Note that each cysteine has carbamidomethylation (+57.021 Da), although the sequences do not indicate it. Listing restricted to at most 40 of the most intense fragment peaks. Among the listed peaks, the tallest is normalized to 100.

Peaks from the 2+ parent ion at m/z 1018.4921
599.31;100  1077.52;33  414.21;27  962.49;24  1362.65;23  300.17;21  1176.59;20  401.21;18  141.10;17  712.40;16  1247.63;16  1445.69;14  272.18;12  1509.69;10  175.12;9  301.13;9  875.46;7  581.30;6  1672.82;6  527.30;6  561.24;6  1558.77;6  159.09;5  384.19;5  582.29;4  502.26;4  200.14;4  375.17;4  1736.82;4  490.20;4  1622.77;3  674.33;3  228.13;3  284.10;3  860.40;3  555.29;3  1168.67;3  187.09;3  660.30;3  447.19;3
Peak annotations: y1 +R = 175.12 | y3 +PE = 401.21 | y4 +T = 502.26 | y5 +P = 599.31 | y6 +I = 712.40 | y7 +Y = 875.46 | y8 +S = 962.49 | y9 +D = 1077.52 | y10 +V = 1176.59 | y11 +A = 1247.63 | y12 +D = 1362.65 | y13 +M[+15.9949] = 1509.69 | y14 +L = 1622.77 | y15 +N = 1736.82 | b2 +IW = 300.17 | b3 +N = 414.21 | b4 +L = 527.30 | b5 +M[+15.9949] = 674.33 | b7 +DA = 860.40 | y3-NH3 = 384.19 | y5-H2O = 581.30 | y5-NH3 = 582.29 | y13-CH4SO = 1445.69 | y14-CH4SO = 1558.77 | y15-CH4SO = 1672.82 | a2 = 272.18 | NL-CO internal = 200.14 | NL internal = 228.13 | WN internal = 301.13 | NLM[+15.9949] internal = 375.17 | LM[+15.9949]DA internal = 447.19 | NLM[+15.9949]D internal = 490.20 | W immonium = 159.09
Candidates:
  IWNLM[+15.9949]DAVDSYIPTPER | 99%
PTMs: oxidation on M5; Molecular formula: C91H138N22O29S; Backbone bonds with an ion: 14 of 16; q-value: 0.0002; Observed mass: 2034.970 Da; Stretches of unproven order: I1-W2, P15-E16

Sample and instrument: For digestion, trypsin was used. Instrument: Orbitrap Exploris 480, HCD.